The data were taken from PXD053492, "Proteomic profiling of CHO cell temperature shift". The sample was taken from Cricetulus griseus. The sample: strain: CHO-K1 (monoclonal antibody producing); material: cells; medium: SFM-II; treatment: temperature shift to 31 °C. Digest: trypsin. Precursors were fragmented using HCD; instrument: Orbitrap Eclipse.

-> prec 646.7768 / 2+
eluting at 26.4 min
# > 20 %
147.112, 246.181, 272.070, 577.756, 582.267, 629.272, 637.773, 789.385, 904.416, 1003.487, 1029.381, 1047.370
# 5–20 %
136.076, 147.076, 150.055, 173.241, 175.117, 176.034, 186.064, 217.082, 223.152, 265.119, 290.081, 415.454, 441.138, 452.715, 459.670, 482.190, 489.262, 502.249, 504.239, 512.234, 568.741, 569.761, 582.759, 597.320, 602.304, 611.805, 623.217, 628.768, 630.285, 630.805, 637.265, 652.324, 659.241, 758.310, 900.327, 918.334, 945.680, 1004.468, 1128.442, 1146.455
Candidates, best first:
  EC[+57.0215]VDHYNEVK, probability 99%
Mods: carbamidomethylation on C2
Monoisotopic mass: 1291.5503 Da
Mass error: -8.7 ppm
Matched intensity: 63%
Bonds covered: 9 of 9
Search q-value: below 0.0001
Measured neutral mass: 1291.539 Da
Order taken from the database: none
Assignments:
- y1, 147.112
- y2, 246.181
- y4, 489.262
- y5, 652.324
- y6, 789.385
- y7, 904.416
- y7++, 452.715
- y8, 1003.487
- y8++, 502.249
- y9++, 582.267
- b2, 290.081
- b7, 918.334
- b7++, 459.670
- b8, 1047.370
- b9, 1146.455
- b2-H2O, 272.070
- b5-H2O, 623.217
- b7-H2O, 900.327
- b8-H2O, 1029.381
- b9-H2O, 1128.442
- p-H2O++, 637.773
- imm(Y), 136.076